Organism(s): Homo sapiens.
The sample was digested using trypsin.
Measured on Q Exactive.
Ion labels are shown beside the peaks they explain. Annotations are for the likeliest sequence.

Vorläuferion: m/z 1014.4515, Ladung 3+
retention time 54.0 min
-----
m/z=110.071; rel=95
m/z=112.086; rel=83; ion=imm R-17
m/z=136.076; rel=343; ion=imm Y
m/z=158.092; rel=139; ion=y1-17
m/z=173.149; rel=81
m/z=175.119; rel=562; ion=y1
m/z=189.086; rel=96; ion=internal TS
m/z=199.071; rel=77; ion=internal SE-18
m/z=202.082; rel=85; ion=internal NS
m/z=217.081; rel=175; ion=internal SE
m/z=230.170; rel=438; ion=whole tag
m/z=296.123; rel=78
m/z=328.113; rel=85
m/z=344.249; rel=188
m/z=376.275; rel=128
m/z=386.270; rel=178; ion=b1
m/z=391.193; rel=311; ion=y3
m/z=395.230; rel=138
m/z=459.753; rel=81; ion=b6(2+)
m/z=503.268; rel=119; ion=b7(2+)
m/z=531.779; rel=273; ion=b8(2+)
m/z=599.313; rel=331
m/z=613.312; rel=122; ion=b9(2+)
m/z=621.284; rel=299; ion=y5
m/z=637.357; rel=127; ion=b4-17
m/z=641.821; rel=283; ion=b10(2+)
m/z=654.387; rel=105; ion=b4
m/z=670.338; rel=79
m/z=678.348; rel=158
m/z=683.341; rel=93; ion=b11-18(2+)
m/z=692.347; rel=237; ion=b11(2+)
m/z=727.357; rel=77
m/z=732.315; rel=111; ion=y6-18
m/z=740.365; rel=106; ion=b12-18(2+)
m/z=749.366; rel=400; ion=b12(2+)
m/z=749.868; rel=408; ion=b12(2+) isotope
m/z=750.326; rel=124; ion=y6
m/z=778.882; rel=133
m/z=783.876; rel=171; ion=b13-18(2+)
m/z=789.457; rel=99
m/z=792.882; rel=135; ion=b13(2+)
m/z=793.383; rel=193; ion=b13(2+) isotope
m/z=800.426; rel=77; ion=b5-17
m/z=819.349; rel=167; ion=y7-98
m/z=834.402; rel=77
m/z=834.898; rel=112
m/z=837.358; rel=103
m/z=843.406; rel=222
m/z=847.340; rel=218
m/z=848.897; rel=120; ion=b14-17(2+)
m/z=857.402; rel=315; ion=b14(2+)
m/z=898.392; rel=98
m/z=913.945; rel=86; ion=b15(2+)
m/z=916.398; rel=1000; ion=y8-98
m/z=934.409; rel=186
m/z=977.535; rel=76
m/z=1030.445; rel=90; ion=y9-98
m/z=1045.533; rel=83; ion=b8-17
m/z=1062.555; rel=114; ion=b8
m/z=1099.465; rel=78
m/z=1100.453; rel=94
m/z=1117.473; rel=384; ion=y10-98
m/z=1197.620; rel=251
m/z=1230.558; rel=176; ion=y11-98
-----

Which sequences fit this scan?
{"(tmt)-RGPNYTSGYGTNSELSNPS(ph)ETESER": "90%", "(tmt)-RGPNYTSGYGTNSELS(ph)NPSETESER": "5%"}

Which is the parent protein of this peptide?
RNA-binding protein FXR1 (FXR1, P51114), residues 391 to 415.